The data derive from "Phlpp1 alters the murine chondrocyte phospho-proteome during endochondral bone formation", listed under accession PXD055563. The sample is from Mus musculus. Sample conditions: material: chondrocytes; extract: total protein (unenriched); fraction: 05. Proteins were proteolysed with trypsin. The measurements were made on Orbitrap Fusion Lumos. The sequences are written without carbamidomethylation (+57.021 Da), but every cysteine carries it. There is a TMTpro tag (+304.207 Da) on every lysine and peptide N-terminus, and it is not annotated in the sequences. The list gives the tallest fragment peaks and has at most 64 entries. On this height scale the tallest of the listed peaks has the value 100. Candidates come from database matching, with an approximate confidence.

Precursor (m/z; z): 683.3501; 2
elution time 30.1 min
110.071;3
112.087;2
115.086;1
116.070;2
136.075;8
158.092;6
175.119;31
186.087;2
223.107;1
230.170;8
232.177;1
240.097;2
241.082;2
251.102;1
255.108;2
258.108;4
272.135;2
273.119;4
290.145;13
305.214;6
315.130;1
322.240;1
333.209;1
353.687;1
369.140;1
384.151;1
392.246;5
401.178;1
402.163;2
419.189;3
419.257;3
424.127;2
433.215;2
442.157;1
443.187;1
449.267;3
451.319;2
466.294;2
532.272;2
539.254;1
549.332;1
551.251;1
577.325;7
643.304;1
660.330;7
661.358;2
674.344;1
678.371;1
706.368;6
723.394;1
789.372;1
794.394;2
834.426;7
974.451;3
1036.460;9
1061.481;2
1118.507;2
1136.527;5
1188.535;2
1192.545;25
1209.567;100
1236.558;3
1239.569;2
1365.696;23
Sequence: SGQEQIEDR
Conf.: 99%
Other candidates: n/a
Modifications: only the fixed ones; Calculated mass: 1364.6857 Da; Share of listed intensity explained: 40%; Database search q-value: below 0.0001; From protein: Huntingtin-interacting protein 1-related protein (Hip1r, Q9JKY5); Position in protein: 955-963; Taxon: Mus musculus
Interpreted peaks: y1 = 175.119, y2 = 290.145, y3 = 419.189, y4 = 532.272, y5 = 660.330, y6 = 789.372, y8 = 974.451, b1 = 392.246, b2 = 449.267, b3 = 577.325, b4 = 706.368, b5 = 834.426, y1-NH3 = 158.092, y2-H2O = 272.135, y2-NH3 = 273.119, y3-H2O = 401.178, y3-NH3 = 402.163, y5-NH3 = 643.304, a3 = 549.332, a4 = 678.371, p-H2O²⁺ = 674.344, p = 1365.696, int. GQE = 315.130, int. GQEQ = 443.187, imm(R-NH3) = 112.087, whole tag = 305.214